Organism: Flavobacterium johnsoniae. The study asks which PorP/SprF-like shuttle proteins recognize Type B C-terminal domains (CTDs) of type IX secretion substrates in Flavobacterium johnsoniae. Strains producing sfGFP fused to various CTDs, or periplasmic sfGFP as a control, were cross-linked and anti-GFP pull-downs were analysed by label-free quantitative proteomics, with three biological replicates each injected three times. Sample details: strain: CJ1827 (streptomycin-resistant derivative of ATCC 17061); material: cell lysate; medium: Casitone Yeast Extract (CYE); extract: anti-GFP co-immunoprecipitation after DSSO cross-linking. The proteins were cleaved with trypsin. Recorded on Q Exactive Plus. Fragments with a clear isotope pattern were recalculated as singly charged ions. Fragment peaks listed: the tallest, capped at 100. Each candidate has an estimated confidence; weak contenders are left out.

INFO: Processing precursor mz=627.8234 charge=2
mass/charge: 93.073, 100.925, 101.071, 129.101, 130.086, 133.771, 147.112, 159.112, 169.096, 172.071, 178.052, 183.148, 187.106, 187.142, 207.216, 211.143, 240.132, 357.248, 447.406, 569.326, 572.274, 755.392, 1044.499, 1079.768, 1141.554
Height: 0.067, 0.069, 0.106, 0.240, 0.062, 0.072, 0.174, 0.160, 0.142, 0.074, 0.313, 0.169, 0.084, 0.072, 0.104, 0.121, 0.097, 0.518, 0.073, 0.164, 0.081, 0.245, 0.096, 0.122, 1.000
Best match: IPAAM[Oxidation]GEPDPLK [near certain]
Modified residues: oxidation on M5 | Calculated monoisotopic mass: 1253.6326 Da | Backbone bonds with an ion: 6 of 11 | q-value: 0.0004 | Neutral mass: 1253.632 Da | Residues whose order the peaks leave open: A3-M5, G6-E7, P8-D9, P10-L11
Peak identities: 1141.554 -> y11, 357.248 -> y3, 755.392 -> y7, 129.101 -> y1-H2O, 147.112 -> y1, 183.148 -> a2, 569.326 -> y5, 169.096 -> internal PA, 211.143 -> b2, 240.132 -> internal PAA, 1044.499 -> y10, 130.086 -> y1-NH3